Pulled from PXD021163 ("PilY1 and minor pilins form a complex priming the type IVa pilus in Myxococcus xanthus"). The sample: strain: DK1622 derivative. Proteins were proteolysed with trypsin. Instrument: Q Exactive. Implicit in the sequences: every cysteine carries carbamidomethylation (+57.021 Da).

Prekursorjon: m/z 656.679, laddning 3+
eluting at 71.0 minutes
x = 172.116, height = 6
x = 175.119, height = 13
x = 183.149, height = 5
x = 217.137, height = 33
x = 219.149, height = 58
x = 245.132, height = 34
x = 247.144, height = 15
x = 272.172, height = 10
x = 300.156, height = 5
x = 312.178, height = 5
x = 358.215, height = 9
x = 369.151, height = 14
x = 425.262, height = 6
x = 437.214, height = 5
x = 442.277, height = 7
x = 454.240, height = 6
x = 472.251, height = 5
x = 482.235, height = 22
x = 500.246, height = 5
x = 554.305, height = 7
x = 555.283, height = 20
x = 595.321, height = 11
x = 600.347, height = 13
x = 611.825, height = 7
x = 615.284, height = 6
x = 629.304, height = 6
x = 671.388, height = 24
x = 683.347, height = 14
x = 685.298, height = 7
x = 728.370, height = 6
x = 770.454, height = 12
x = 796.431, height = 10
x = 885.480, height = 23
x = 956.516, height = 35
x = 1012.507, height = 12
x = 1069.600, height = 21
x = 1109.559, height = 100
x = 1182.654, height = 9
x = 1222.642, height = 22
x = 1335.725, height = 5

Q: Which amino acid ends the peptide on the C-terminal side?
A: Arginine, i.e. R.

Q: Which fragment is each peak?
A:
ion	m/z
y1	175.119
y2	312.178
y3	425.262
y4	554.305
y5	683.347
y6	796.431
y8	1012.507
y9	1109.559
y9²⁺	555.283
y10	1222.642
y10²⁺	611.825
y11	1335.725
b2	247.144
b11	956.516
y7-H2O²⁺	454.240
b8-H2O	615.284
b9-H2O	728.370
a2	219.149

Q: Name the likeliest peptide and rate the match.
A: VFGGGGGTILPSEIEELHR (confidence 0.99)

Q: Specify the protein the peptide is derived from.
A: Fused isobutyryl-CoA mutase (icmF, Q1DA41), residues 102 to 120.

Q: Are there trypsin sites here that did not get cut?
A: Count: 0.

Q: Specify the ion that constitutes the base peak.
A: For m/z 1109.559, the assignment is y9: the last 9 residues (PSEIEELHR), charge 1+.

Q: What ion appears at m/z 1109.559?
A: m/z 1109.559 = y9; the last 9 residues (PSEIEELHR), charge 1+.